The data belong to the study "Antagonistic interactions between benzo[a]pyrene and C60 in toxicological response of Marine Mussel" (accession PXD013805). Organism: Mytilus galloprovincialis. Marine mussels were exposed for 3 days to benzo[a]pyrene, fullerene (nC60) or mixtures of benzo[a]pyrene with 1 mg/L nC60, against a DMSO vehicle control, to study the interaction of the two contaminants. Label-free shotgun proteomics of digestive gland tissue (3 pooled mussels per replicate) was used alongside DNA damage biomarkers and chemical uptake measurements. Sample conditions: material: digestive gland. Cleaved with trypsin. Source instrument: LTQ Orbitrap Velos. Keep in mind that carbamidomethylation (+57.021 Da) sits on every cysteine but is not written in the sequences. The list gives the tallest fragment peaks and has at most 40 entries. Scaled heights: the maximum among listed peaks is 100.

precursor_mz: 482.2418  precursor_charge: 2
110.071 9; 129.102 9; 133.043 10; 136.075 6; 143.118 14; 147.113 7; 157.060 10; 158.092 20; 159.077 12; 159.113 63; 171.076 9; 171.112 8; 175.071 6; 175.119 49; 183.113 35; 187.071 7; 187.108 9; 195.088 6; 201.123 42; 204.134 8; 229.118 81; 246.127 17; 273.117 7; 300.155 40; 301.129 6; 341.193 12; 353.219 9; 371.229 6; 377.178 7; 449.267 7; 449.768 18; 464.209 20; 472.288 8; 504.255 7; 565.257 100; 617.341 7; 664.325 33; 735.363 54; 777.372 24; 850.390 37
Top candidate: LDAVTSSDR
Match probability: 99%
Other contenders: nothing close
Theoretical neutral mass: 962.4669 Da | Precursor error: +2.2 ppm | Matched intensity: 65% | Backbone bonds with an ion: 7 of 8 | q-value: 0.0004 | Residues the ladder does not order: S7-D8
Ions assigned: 565.26 y_5 | 229.12 b_2 | 735.36 y_7 | 175.12 y_1 | 201.12 a_2 | 300.16 b_3 | 850.39 y_8 | 664.33 y_6 | 464.21 y_4 | 158.09 y_1-NH3 | 143.12 internal-AV-CO | 159.08 internal-DA-CO | 157.06 internal-SS-H2O | 171.11 internal-AV | 187.07 internal-DA | 273.12 y_2-NH3 | 377.18 y_3 | 175.07 internal-SS